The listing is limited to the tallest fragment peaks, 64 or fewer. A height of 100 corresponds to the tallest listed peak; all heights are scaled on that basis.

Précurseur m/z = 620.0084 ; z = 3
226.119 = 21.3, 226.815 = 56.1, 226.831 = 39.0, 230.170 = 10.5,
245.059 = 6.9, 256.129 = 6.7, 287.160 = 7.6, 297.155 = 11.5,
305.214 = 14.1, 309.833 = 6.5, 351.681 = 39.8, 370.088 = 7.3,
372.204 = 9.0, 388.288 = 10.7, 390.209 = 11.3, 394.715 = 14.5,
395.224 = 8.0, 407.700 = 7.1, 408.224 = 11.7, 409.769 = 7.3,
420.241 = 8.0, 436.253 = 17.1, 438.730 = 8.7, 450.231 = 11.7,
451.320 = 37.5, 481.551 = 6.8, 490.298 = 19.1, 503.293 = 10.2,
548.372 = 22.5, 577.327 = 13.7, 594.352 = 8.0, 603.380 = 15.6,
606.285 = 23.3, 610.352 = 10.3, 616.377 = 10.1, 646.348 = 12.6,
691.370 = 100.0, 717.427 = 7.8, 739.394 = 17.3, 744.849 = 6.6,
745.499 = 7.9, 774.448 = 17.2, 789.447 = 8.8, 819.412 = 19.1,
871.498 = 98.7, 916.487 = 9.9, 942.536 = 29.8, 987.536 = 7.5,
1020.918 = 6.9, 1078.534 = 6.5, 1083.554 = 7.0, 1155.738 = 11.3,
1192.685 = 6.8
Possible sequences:
1. [TMTpro]-NTGNPQAPGTLIGASR (confidence 0.99)
Mods: a TMTpro tag on the N-terminus
Elemental formula: C72[13C]7H133N23[15N]2O26
Theoretical neutral mass: 1857.0029 Da
Explained intensity: 42%
Bonds covered: 9 of 15
Peak labels:
y4 390.209
y5 503.293
y6 616.377
y7 717.427
y8 774.448
y9 871.498
y9++ 436.253
y10 942.536
b3 577.327
b4 691.370
b6 916.487
int(APG) 226.119
int(PGT) 256.129
int(PQA) 297.155
cleaved tag 305.214

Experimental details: enzyme=trypsin. The measurements were made on Orbitrap Fusion Lumos.